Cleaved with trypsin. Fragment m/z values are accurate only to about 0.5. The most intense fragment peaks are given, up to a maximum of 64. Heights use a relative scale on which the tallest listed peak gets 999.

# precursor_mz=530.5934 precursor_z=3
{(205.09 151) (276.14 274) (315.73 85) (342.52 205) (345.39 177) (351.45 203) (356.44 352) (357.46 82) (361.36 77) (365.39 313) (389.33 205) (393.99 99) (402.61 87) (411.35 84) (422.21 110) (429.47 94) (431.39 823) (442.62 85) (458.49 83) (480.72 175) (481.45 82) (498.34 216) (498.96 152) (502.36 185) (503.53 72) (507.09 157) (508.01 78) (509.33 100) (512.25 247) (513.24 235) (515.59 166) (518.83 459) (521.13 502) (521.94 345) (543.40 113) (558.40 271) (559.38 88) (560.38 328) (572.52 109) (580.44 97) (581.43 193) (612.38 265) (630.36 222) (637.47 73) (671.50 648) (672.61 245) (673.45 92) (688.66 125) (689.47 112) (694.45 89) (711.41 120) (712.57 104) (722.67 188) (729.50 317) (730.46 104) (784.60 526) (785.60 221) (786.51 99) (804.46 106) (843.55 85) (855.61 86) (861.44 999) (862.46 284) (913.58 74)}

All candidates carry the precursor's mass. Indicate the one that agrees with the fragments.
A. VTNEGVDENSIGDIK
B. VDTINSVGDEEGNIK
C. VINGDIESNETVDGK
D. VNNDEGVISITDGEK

Option B: VDTINSVGDEEGNIK.

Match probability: 99%
Ions assigned: [(345.39, "y6++"), (365.39, "b7++"), (393.99, "b8++ or y7-H2O++"), (431.39, "y4 or y8++"), (480.72, "y9++"), (560.38, "y5"), (580.44, "b11++"), (581.43, "y11++"), (612.38, "b6-H2O"), (630.36, "b6"), (688.66, "y13++"), (711.41, "b7-H2O"), (722.67, "b14++"), (729.50, "b7"), (730.46, "b7 isotope"), (804.46, "y7"), (861.44, "y8"), (862.46, "y8 isotope")]